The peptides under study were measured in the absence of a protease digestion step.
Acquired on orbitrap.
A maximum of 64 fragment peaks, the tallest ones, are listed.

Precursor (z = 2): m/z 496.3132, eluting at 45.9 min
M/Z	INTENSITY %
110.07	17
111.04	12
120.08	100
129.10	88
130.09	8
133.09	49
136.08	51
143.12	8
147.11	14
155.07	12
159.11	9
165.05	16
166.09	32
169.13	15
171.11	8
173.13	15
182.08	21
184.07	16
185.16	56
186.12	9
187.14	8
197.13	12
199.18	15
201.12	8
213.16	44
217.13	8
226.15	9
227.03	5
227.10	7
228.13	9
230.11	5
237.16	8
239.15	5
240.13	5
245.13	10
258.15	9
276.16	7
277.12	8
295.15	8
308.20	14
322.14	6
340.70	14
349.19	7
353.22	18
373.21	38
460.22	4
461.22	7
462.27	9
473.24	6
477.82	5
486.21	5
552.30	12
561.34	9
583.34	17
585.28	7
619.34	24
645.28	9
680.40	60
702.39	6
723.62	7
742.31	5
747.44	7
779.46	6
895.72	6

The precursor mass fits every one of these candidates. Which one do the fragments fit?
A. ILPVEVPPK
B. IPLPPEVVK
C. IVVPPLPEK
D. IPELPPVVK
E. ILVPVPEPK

It's C: IVVPPLPEK.

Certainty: 0.99
Peak assignments:
mz,ion
147.11,y(1)+
276.16,y(2)+
373.21,y(3)+
583.34,y(5)+
680.40,y(6)+
340.70,y(6)++
779.46,y(7)+
213.16,b(2)+
129.10,y(1)-H2O+
130.09,y(1)-NH3+
258.15,y(2)-H2O+
185.16,a(2)+
308.20,PPL internal